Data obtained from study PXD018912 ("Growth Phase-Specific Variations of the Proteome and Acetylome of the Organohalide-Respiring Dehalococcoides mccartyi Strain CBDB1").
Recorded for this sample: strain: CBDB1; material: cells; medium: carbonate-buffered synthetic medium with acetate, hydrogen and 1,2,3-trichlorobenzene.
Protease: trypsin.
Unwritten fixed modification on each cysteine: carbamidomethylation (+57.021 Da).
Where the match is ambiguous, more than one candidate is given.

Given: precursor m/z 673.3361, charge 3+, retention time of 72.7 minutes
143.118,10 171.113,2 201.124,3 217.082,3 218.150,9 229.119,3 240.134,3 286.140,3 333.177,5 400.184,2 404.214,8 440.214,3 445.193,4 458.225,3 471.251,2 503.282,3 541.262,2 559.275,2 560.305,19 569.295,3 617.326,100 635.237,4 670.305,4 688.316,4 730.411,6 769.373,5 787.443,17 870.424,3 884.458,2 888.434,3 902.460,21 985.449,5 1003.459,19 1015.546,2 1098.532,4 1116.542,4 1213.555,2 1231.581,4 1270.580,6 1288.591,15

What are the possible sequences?
GIGTETEVTDIDGIGGVADAK, 99%

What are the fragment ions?
- a2, 143.118
- b2, 171.113
- y2-NH3, 201.124
- int. TD, 217.082
- y2, 218.150
- int. EV, 229.119
- int. IDG, 286.140
- y3, 333.177
- y4, 404.214
- b5-H2O, 440.214
- int. EVTD, 445.193
- b5, 458.225
- y5, 503.282
- b6-H2O, 541.262
- b6, 559.275
- y6, 560.305
- y7, 617.326
- b7-H2O, 670.305
- b7, 688.316
- y8, 730.411
- b8-H2O, 769.373
- b9-H2O, 870.424
- b9, 888.434
- y10, 902.460
- b10-H2O, 985.449
- b10, 1003.459
- y11, 1015.546
- b11-H2O, 1098.532
- b11, 1116.542
- b12-H2O, 1213.555
- b12, 1231.581
- b13-H2O, 1270.580
- b13, 1288.591

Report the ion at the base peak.
The ion observed at m/z 617.326 is y7. It represents the last 7 residues (GGVADAK), charge 1+.